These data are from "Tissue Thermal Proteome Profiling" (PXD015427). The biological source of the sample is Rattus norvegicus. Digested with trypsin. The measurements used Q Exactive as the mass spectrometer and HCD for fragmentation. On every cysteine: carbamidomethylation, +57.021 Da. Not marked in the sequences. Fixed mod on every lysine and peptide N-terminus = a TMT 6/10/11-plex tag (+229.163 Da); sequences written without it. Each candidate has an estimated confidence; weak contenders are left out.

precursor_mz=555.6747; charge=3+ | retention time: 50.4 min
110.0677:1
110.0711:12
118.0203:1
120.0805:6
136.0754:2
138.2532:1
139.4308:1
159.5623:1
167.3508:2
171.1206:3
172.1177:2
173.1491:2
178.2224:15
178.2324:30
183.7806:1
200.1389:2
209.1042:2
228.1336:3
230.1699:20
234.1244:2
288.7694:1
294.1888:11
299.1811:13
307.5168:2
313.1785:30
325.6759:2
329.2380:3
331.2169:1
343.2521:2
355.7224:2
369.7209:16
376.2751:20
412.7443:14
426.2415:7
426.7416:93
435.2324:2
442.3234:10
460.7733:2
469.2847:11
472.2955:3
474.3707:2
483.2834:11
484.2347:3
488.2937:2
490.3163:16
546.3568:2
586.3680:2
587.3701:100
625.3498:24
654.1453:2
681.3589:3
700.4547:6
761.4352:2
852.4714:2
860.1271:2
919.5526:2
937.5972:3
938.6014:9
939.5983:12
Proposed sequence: ELH(+15.99)INLIPNK
P(correct): 70%
Observed mass: 1664.002 Da
Fragment assignments: [(587.3701, "y3"), (426.7416, "b5++"), (313.1785, "b3++"), (625.3498, "b3"), (376.2751, "y1"), (230.1699, "tag ion"), (369.7209, "b4++"), (490.3163, "y2"), (110.0711, "immonium H"), (483.2834, "b6++"), (294.1888, "y3++"), (700.4547, "y4"), (472.2955, "b2"), (228.1336, "internal-IN"), (200.1389, "internal-IN-CO"), (852.4714, "b5"), (331.2169, "a1")]